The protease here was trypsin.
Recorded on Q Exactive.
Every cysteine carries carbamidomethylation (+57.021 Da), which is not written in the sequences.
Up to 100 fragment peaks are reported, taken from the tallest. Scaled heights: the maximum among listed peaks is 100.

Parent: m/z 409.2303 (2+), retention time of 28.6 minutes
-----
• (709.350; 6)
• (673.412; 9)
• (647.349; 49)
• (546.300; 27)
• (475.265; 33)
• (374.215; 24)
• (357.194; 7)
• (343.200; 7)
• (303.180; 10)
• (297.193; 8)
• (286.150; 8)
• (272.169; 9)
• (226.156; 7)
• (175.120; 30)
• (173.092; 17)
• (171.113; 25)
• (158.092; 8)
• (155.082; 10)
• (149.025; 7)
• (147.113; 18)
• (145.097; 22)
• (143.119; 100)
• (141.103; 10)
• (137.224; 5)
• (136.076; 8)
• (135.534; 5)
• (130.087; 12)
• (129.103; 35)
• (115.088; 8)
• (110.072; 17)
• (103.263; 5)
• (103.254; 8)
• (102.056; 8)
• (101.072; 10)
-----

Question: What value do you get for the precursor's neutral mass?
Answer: It is 816.446 Da, since (m/z − 1.00728) × 2 gives that value.

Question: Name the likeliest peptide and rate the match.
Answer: GITATAGAR (confident, 99%)

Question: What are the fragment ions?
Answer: 143.119 [a2+], 145.097 [internal TA-CO], 155.082 [internal TA-H2O], 158.092 [y1-NH3+], 171.113 [b2+], 173.092 [internal TA], 175.120 [y1+], 286.150 [y3-NH3+], 303.180 [y3+], 343.200 [b4+], 357.194 [y4-NH3+], 374.215 [y4+], 475.265 [y5+], 546.300 [y6+], 647.349 [y7+]

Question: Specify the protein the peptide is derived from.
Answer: Large ribosomal subunit protein uL15 (rplO, Q7WRA4), residues 127 to 135.